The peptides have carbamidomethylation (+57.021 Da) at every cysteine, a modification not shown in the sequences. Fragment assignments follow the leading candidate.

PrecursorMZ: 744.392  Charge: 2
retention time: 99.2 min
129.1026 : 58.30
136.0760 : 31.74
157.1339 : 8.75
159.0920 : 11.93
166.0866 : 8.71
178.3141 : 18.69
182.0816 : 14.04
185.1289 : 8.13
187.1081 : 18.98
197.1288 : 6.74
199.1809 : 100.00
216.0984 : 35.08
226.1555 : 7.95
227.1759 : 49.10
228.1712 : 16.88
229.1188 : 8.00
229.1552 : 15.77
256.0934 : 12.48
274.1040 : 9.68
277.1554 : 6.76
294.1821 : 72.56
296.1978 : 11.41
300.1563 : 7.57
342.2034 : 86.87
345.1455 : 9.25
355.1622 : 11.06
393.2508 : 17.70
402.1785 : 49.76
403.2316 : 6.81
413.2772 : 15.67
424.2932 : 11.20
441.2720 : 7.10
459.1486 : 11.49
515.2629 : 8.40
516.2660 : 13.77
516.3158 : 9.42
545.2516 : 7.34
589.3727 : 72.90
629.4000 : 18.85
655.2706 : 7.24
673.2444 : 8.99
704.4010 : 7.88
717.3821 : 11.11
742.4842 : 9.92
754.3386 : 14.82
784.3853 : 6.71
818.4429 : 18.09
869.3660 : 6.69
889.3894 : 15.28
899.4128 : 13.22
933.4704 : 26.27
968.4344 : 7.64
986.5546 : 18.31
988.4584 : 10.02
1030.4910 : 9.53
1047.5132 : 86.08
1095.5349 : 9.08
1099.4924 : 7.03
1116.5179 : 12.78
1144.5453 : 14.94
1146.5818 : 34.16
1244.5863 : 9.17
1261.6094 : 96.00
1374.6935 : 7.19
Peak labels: 166.09 [y1] | 197.13 [internal-PV] | 199.18 [a2] | 227.18 [b2] | 228.17 [internal-VK] | 229.12 [internal-LD] | 277.16 [y2-NH3] | 294.18 [y2] | 296.20 [internal-PVV] | 342.20 [b3] | 393.25 [y3] | 413.28 [a4] | 424.29 [internal-PVVK] | 441.27 [b4] | 459.15 [internal-NDND] | 589.37 [y5] | 704.40 [y6] | 784.39 [b7] | 818.44 [y7] | 899.41 [b8] | 933.47 [y8] | 1030.49 [y9-NH3] | 1047.51 [y9] | 1095.53 [b10] | 1146.58 [y10] | 1244.59 [y11-NH3] | 1261.61 [y11] | 1374.69 [y12]
Likeliest peptide: LLDVNDNDPVVKF
Probability correct: 99%
Modifications: none
Elemental formula: C67H106N16O22
Calculated mass: 1486.7668 Da
Intensity explained: 61%
Cleavages seen: 11 of 12
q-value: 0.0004
From protein: Protocadherin Fat 4 (FAT4, Q6V0I7)
Protein positions: 343-355
Precursor neutral mass: 1486.769 Da
Cleavage: one end was not made by the enzyme
Order not fixed by the main ion series: P9-V10

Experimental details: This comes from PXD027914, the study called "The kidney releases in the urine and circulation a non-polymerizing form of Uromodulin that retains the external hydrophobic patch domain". The sample derives from Homo sapiens. Recorded for this sample: method: Orbitrap Fusion Lumos, chymotrypsin digest, EThcD. Peptides were generated by digestion with chymotrypsin. Fragmentation type: HCD.